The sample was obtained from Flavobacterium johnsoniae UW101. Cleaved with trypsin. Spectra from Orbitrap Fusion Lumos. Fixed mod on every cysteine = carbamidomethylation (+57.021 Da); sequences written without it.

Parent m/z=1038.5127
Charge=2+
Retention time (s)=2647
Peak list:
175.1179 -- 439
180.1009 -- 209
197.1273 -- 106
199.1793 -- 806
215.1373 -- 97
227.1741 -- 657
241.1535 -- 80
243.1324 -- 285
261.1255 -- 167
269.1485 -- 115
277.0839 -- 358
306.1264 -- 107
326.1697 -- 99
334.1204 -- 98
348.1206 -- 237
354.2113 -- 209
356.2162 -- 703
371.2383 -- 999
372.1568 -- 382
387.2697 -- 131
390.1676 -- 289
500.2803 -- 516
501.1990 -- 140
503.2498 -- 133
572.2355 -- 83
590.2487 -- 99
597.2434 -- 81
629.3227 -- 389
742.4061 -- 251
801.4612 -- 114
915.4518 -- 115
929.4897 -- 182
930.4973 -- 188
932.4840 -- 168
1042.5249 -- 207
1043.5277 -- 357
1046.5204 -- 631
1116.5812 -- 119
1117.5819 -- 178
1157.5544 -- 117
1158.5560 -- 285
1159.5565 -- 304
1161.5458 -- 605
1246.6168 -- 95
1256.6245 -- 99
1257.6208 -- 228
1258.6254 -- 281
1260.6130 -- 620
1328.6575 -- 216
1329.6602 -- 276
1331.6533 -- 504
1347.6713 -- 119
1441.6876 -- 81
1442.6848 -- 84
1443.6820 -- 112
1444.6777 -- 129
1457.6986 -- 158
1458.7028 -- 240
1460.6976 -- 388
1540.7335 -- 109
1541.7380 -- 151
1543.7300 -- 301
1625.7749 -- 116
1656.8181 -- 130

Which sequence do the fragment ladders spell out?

Taking the precursor at m/z 1038.5127 with its charge of 2+, we get a neutral mass of 2075.011 Da.

y ladder from the C-terminus, baseline water + proton = 19.018:
y1 175.1179: +156.1001 = R
y3 371.2383: +196.1204 = maybe P + V; order not shown
y4 500.2803: +129.0420 = E
y5 629.3227: +129.0424 = E
y6 742.4061: +113.0834 = L/I
y7 932.4840: +190.0779 = W(+3.99)
y8 1046.5204: +114.0364 = N
y9 1161.5458: +115.0254 = D
y10 1260.6130: +99.0672 = V
y11 1331.6533: +71.0403 = A
y12 1460.6976: +129.0443 = E
What is left from the last y ion to MH+: 615.32 = a gap (residues unknown)

b ladder from the N-terminus, baseline proton = 1.007:
b2 227.1741: +226.1668 = possibly L/I + L/I
b3 356.2162: +129.0421 = E

Given the precursor mass, the b ion at 356.2162 and the y ion at 1460.6976 break bonds that are 260.11 apart: maybe L/I + M(+15.99), or P + Y; order not shown

That gives [gap 226.1668]E[gap 260.11]EAVDNW[+3.9949]LEE[gap 196.1204]R; these steps do not settle the rest. L = Leu or Ile.

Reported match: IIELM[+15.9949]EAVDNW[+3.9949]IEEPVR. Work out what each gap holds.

Gap 226.1668 -> II (226.168)
Gap 260.11 -> LM[+15.9949] (260.119)
Gap 196.1204 -> PV (196.121)
Its calculated mass is 2075.025 Da, and the precursor gives 2075.011.

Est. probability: 0.90
Fragment annotation: [(175.12, "y1+"), (371.24, "y3+"), (500.28, "y4+"), (629.32, "y5+"), (742.41, "y6+"), (932.48, "y7+"), (1046.52, "y8+"), (1161.55, "y9+"), (1260.61, "y10+"), (1331.65, "y11+"), (1460.70, "y12+"), (227.17, "b2+"), (356.22, "b3+"), (354.21, "y3-NH3+"), (915.45, "y7-NH3+"), (1442.68, "y12-H2O+"), (1543.73, "y13-CH4SO+"), (1656.82, "y14-CH4SO+"), (199.18, "a2+"), (197.13, "PV internal"), (215.14, "IE-CO internal"), (243.13, "IE internal"), (261.13, "LM[+15.9949] internal"), (277.08, "M[+15.9949]E internal"), (326.17, "EPV internal"), (348.12, "M[+15.9949]EA internal"), (372.16, "ELM[+15.9949]-H2O internal"), (390.17, "ELM[+15.9949] internal"), (503.25, "IELM[+15.9949] internal"), (1443.68, "y12-H2O+ M+1"), (1444.68, "y12-H2O+ M+2")]